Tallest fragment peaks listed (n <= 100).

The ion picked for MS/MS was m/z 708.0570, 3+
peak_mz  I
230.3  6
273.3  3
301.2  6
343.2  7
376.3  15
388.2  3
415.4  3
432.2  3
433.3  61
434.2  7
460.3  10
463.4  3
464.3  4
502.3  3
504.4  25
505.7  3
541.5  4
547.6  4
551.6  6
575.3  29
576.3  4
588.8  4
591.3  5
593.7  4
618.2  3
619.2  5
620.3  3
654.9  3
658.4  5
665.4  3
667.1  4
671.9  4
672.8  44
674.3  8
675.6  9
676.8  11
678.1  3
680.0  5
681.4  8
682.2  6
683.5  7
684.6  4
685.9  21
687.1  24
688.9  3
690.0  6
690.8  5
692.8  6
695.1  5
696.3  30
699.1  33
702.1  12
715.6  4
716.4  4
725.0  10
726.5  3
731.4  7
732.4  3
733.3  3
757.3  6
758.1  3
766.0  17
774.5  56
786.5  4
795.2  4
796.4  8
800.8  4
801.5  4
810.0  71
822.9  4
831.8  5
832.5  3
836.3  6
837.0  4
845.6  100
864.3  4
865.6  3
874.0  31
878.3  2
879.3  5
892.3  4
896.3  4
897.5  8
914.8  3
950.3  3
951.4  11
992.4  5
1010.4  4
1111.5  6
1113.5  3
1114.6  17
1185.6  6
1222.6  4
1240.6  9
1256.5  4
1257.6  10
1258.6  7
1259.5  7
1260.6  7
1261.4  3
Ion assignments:
- 376.3: y1 +K(tmt)
- 433.3: y2 +G
- 504.4: y3 +A
- 575.3: y4 +A
- 699.1: y12 2+
- 343.2: b1 +(tmt)-L
- 726.5: b5
- 725.0: b12 2+
- 774.5: b13 2+ +V
- 810.0: b14 2+ +A
- 845.6: b15 2+ +A
- 874.0: b16 2+ +G
- 702.1: prec-H2O 3+
- 434.2: y2 M+1
- 576.3: y4 M+1
Putative peptide: (tmt)-LPSAQTSNGTDFVAAGK(tmt)
Reliability: 99%
Mods: a TMT 6/10/11-plex tag on the N-terminus and a TMT 6/10/11-plex tag on K17
Molecular formula: C87[13C]8H154N22[15N]2O30
Monoisotopic mass: 2121.1472 Da
Precursor mass error: +0.9 ppm
Matched intensity: 46%
Bonds covered: 7 of 16
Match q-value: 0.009
Protein match: Protein PRRC2C (Prrc2c, Q3TLH4)
Protein positions: 1912-1928
Species: Mus musculus

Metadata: Derived from Mus musculus. Proteolysis was carried out with trypsin. For these spectra the fragmentation method was CID. Fragment m/z values are accurate only to about 0.5.